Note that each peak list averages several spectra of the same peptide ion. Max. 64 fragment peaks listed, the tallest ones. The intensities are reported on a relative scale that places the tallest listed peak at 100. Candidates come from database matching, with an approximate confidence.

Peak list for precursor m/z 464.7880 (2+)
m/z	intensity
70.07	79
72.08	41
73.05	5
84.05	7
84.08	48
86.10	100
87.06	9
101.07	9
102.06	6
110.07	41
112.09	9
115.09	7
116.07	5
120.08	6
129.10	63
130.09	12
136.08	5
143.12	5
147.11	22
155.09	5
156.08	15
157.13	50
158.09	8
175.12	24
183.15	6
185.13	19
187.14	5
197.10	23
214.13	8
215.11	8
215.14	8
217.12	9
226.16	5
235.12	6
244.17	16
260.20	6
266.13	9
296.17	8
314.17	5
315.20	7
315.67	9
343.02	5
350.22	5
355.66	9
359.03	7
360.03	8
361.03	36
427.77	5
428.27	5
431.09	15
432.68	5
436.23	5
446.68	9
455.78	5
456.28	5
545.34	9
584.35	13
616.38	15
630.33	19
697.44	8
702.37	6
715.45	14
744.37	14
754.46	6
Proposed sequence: GRVASIIGR [0.99]
Bond coverage: 6 of 8 | Protein match: 2,3-bisphosphoglycerate-independent phosphoglycerate mutase (gpmI, P37689) | Taxon: Escherichia coli | Residues the ladder does not order: G1-R2, S5-I6
Annotated peaks:
  72.08 immonium V
  86.10 immonium L/I
  112.09 immonium R-NH3
  158.09 y1-NH3
  175.12 y1
  197.10 b2-NH3
  214.13 b2
  215.11 y2-NH3
  296.17 b3-NH3
  427.77 y8-NH3^2
  455.78 precursor-H2O^2
  456.28 precursor-NH3^2
  545.34 y5
  584.35 b6
  616.38 y6
  697.44 b7
  715.45 y7
  754.46 b8

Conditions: Material from Escherichia coli was analysed. Fragmentation = HCD.